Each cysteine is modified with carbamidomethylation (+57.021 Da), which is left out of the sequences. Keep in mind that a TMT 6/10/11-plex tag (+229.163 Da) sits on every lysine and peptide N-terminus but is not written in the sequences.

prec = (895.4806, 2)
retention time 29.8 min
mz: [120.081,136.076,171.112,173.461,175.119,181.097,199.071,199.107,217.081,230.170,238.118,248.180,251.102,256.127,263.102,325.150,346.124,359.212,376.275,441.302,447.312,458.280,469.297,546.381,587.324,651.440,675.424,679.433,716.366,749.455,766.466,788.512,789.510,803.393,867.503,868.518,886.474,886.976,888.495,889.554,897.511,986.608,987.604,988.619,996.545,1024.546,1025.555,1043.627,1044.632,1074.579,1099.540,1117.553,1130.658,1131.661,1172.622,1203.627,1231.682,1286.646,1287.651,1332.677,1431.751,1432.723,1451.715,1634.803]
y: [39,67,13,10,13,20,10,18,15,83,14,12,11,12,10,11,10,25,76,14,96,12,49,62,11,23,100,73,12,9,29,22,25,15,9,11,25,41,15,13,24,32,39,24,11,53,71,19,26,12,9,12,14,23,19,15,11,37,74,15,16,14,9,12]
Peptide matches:
  EVEESVSQILGQSR | 90%
Mods: only the fixed ones; Molecular formula: C72[13C]4H129N20[15N]O28; Share of listed intensity explained: 19%; Cleavages seen: 8 of 13; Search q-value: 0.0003; Residues whose order the peaks leave open: S7-Q8, I9-S13
Labelled peaks: 230.170 whole tag; 886.976 precursor-NH3++; 886.474 precursor-H2O++; 359.212 b1+; 1431.751 y13+; 888.495 y8+; 803.393 b5+; 1332.677 y12+; 1203.627 y11+; 175.119 y1+; 1074.579 y10+; 458.280 b2+; 716.366 b4+; 1117.553 b8+; 587.324 b3+; 1099.540 b8-H2O+

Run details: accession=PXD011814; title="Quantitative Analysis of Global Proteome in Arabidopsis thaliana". This one is from Arabidopsis thaliana. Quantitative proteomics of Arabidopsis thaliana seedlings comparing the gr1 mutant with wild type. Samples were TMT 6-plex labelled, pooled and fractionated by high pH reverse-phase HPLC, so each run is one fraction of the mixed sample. Sample conditions: material: seedling. The proteins were cleaved with trypsin. Acquired on Q Exactive with HCD.